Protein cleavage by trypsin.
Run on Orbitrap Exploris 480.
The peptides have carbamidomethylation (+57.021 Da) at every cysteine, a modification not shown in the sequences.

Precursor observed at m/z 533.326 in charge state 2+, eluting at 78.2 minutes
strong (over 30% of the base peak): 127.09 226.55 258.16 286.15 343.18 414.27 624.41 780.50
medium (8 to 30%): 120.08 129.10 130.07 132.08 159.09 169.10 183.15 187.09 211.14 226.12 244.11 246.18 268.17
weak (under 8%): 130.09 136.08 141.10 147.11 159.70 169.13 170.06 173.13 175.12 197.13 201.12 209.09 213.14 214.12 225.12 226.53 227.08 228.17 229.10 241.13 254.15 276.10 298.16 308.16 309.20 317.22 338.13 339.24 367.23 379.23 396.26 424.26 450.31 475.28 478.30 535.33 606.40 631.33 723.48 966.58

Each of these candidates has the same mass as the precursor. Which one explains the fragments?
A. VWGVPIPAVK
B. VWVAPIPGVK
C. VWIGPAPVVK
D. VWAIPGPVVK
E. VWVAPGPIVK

The peptide is VWGVPIPAVK (A).

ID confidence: 0.99
Peak identities:
ion	m/z
y4+	414.27
y6+	624.41
b3+	343.18
y8+	780.50
a2+	258.16
b2+	286.15
internal PAV	268.17
imm W	159.09
internal WG	244.11
internal PA	169.10
internal PI	211.14
y1-H2O+	129.10
internal PI-CO	183.15
y2+	246.18
internal PIPAV	478.30
internal PIPA	379.23
internal GVP	254.15
y1+	147.11
internal VP	197.13
y4-H2O+	396.26
y7+	723.48
y1-NH3+	130.09
y9-NH3++	475.28
y3+	317.22
y9+	966.58
internal VP-CO	169.13
internal GVPI	367.23
y2-H2O+	228.17
internal PA-CO	141.10